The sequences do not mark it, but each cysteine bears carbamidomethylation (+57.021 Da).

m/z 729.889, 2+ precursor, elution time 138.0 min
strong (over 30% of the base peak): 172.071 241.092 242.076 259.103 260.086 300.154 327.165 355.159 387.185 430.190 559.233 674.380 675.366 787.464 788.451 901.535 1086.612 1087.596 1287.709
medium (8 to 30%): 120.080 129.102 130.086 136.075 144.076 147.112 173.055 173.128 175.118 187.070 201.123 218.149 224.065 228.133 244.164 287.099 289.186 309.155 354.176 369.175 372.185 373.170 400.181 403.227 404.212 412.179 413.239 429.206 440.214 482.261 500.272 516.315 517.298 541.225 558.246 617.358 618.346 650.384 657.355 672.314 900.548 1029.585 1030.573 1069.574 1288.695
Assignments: 147.112 [y1 +K]; 218.149 [y2 +A]; 289.186 [y3 +A]; 404.212 [y4 +N[+0.9840]]; 517.298 [y5 +L]; 618.346 [y6 +T]; 675.366 [y7 +G]; 788.451 [y8 +I]; 901.535 [y9 +L]; 1030.573 [y10 +E]; 1087.596 [y11 +G]; 1287.709 [y13 +SL]; 172.071 [b1 +[+43.0058]-Q]; 259.103 [b2 +S]; 372.185 [b3 +L]; 429.206 [b4 +G]; 558.246 [b5 +E]; 129.102 [y1-H2O]; 130.086 [y1-NH3]; 201.123 [y2-NH3]; 387.185 [y4-NH3]; 500.272 [y5-NH3]; 657.355 [y7-H2O]; 241.092 [b2-H2O]; 242.076 [b2-NH3]; 354.176 [b3-H2O]; 355.159 [b3-NH3]; 412.179 [b4-NH3]; 541.225 [b5-NH3]; 144.076 [a1]; 187.070 [GE internal]; 300.154 [LGE internal]; 413.239 [LGEL internal]
ID: [+43.0058]-QSLGELIGTLN[+0.9840]AAK
Estimated confidence: 95%
Modified residues: carbamylation on the N-terminus and deamidation on N11
Elemental formula: C62H107N17O23
Intensity explained: 59%
Backbone bonds with an ion: 13 of 13
Protein: Triosephosphate isomerase (TPI1, P60174)
Location: 20-33
Protein's organism: Homo sapiens
Residues whose order the peaks leave open: none

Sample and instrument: Sample species: Homo sapiens. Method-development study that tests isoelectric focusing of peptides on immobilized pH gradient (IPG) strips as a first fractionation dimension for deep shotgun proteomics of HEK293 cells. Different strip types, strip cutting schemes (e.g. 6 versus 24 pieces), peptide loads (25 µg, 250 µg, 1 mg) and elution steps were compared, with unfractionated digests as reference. Proteolysis was carried out with trypsin. Spectra were acquired by HCD fragmentation.